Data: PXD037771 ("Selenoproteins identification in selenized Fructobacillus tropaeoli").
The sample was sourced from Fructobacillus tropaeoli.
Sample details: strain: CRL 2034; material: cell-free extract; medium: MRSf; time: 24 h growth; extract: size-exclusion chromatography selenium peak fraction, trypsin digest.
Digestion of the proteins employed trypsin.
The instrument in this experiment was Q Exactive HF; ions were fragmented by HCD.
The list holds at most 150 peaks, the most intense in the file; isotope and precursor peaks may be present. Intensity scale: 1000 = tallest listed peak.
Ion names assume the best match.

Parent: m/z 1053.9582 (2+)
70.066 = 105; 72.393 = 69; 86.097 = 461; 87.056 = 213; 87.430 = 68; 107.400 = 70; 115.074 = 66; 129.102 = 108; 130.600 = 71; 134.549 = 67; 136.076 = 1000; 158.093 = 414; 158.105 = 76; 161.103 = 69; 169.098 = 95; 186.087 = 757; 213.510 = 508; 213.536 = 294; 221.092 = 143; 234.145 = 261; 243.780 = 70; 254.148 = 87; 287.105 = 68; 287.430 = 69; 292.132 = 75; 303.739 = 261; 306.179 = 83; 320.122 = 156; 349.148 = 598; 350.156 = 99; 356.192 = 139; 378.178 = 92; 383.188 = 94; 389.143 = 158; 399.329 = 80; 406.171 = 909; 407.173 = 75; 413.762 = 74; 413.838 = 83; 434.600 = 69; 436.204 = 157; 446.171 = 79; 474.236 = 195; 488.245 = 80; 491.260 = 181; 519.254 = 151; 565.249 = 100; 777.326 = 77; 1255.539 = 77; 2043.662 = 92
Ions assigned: 70.066 = Imm-P; 86.097 = Imm-L/I; 87.056 = a1; 129.102 = y1-H2O; 136.076 = Imm-Y; 158.093 = a2; 169.098 = internal-PA; 186.087 = b2; 221.092 = internal-YG; 234.145 = y2; 292.132 = internal-AYG; 349.148 = b3; 378.178 = a4; 389.143 = b4-NH3; 406.171 = b4; 407.173 = b4 M+1; 436.204 = y4; 491.260 = a5; 519.254 = b5; 565.249 = y5; 777.326 = y7
Ranking:
1) NAYGIGDEPAVDAGPDESDSK, strong
Modified residues: none; Calculated mass: 2105.9025 Da; Error: -0.3 ppm; Taxon: Fructobacillus tropaeoli; Order not shown by the fragments: N1-A2, G6-G14, P15-D16, S18-D19, S20-K21